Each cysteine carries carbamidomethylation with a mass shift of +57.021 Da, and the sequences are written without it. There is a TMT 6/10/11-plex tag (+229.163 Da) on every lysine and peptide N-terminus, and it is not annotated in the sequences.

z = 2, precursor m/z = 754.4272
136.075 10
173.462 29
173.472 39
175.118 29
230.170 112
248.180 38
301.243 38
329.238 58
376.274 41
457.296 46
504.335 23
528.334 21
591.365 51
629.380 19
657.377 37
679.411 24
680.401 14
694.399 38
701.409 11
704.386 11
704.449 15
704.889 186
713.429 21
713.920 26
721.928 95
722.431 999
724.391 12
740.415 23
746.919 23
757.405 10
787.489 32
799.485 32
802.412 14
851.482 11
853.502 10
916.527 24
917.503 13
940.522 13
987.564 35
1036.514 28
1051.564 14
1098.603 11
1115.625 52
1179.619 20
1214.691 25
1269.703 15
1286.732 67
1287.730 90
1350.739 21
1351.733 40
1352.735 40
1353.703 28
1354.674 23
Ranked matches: {"VQAEM[+15.9949]ISQK": 0.90}
PTMs: oxidation on M5
Formula: C59[13C]8H116N14[15N]2O20S
Monoisotopic mass: 1506.8482 Da
Bonds covered: 8 of 8
From protein: Putative cytochrome c oxidase assembly protein (CTHT_0043040, G0SAP7)
Location: 482-490
What each peak is:
136.075 10 ?
173.462 29 ?
173.472 39 ?
175.118 29 ?
230.170 112 cleaved tag
248.180 38 ?
301.243 38 a1+
329.238 58 b1+
376.274 41 y1+
457.296 46 b2+
504.335 23 y2+
528.334 21 b3+
591.365 51 y3+
629.380 19 a4+
657.377 37 b4+
679.411 24 ?
680.401 14 ?
694.399 38 ?
701.409 11 ?
704.386 11 ?
704.449 15 y4+
704.889 186 ?
713.429 21 ?
713.920 26 ?
721.928 95 ?
722.431 999 parent-CH4SO++
724.391 12 ?
740.415 23 b5-CH4SO+
746.919 23 ?
757.405 10 ?
787.489 32 y5-CH4SO+
799.485 32 ?
802.412 14 ?
851.482 11 y5+
853.502 10 b6-CH4SO+
916.527 24 y6-CH4SO+
917.503 13 b6+
940.522 13 b7-CH4SO+
987.564 35 y7-CH4SO+
1036.514 28 ?
1051.564 14 y7+
1098.603 11 ?
1115.625 52 y8-CH4SO+
1179.619 20 y8+
1214.691 25 ?
1269.703 15 ?
1286.732 67 ?
1287.730 90 ?
1350.739 21 ?
1351.733 40 ?
1352.735 40 ?
1353.703 28 ?
1354.674 23 ?

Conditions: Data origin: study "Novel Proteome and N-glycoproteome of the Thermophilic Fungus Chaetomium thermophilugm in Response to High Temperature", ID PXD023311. The sample under study is from Thermochaetoides thermophila. Recorded for this sample: strain: CGMCC 3.17990; material: mycelium; medium: CCM medium; time: 3 days growth; temperature: 30, 50 and 55 °C mixed in one TMT set; fraction: 6. Proteolysis: trypsin. Peptides were fragmented with HCD and the spectra were recorded on Q Exactive Plus.